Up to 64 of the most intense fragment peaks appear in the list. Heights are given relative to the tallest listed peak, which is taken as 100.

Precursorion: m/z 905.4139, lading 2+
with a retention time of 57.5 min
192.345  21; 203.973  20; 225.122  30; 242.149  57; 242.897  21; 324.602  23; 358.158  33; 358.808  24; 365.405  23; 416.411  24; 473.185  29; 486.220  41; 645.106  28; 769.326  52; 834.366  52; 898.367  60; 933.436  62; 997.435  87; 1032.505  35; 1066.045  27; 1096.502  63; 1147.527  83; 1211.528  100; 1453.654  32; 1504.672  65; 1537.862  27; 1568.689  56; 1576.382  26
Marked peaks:
  225.122 b2-NH3
  242.149 b2
  358.158 DEL internal
  473.185 DELD internal
  486.220 b4
  769.326 y6
  834.366 y7-CH4SO
  898.367 y7
  933.436 y8-CH4SO
  997.435 y8
  1032.505 y9-CH4SO
  1096.502 y9
  1147.527 y10-CH4SO
  1211.528 y10
  1453.654 y12
  1504.672 y13-CH4SO
  1568.689 y13
ID: LQDELDVVEGM(ox)QFDR
Certainty: confident, 99%
Modified residues: oxidation on M11 | Chemical formula: C76H120N20O29S | Calculated mass: 1808.8251 Da | Intensity explained: 78% | Bonds covered: 8 of 14 | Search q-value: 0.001 | Cleavage: one end was not made by the enzyme

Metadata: The protease used was trypsin. Which instrument and fragmentation? Orbitrap Fusion Lumos and HCD.